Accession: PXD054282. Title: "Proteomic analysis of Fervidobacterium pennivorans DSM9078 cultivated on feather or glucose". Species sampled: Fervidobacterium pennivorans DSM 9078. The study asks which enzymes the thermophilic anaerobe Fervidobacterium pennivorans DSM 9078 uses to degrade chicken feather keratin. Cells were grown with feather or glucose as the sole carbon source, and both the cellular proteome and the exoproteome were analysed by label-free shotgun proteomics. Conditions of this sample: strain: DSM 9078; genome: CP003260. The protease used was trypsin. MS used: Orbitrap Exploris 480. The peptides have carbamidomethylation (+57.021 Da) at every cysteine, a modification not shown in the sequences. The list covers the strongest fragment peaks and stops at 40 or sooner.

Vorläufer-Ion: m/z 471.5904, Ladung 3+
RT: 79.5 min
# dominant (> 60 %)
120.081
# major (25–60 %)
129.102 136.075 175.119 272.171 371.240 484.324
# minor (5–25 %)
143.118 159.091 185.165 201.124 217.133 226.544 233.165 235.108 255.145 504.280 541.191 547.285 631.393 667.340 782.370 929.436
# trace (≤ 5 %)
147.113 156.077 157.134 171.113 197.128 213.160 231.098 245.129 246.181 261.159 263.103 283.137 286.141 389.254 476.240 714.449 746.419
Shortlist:
  KLFDYDFIVPR - very high
Formula: C69H101N15O17
Monoisotopic mass: 1411.7500 Da
Mass error: -0.4 ppm
Matched intensity: 76%
Bond coverage: 8 of 10
Protein's organism: Fervidobacterium pennivorans
Residues the ladder does not order: K1-F3
Fragment matches:
mz,ion
120.081,immonium F
136.075,immonium Y
175.119,y1
185.165,int. IV-28
197.128,int. VP
213.160,int. IV
233.165,int. LF-28
235.108,int. FD-28
255.145,y2-17
261.159,int. LF
263.103,int. FD
272.171,y2
371.240,y3
389.254,b3
484.324,y4
504.280,b4
541.191,int. FDYD
631.393,y5
667.340,b5
746.419,y6
782.370,b6
929.436,b7